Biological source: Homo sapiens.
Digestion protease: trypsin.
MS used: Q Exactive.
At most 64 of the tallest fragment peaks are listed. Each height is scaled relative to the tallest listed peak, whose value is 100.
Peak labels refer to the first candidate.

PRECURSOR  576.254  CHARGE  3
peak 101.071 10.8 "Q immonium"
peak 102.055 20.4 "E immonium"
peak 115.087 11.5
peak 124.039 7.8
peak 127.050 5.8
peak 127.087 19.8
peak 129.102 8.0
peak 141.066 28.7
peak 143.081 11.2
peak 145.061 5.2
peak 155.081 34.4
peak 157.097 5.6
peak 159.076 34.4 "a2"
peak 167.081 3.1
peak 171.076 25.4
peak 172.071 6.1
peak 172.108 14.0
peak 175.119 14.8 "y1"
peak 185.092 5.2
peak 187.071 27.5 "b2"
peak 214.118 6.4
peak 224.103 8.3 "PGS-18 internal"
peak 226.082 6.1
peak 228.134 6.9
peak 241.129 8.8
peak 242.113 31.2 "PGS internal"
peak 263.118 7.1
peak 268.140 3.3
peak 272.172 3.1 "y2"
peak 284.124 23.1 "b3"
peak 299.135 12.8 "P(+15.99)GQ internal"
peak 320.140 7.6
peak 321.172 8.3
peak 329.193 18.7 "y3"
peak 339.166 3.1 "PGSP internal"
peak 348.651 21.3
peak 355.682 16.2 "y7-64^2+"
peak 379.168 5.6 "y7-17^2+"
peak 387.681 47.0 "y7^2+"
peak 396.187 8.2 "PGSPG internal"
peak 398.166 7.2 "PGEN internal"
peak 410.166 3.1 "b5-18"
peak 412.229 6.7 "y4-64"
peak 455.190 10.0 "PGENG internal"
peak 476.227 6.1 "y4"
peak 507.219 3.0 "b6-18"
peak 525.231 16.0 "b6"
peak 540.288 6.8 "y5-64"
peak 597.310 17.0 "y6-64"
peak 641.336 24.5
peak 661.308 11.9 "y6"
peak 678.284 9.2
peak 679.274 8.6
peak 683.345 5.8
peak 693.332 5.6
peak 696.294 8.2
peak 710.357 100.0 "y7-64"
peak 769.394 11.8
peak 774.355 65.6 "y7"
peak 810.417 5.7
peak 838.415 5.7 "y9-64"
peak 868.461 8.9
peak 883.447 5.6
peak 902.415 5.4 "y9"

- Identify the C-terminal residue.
  R = arginine.

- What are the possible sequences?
  GEPGSPGENGAP(+15.99)GQM(+15.99)GPR
Match probability: 90%

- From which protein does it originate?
  Collagen alpha-1(I) chain (COL1A1, P02452), residues 287 to 304.

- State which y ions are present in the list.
  y1, y2, y3, y4, y6, y7 and y9.

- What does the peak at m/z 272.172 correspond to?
  m/z 272.172 represents y2, namely the last 2 residues (PR), charge 1+.

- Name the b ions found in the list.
  b2, b3 and b6.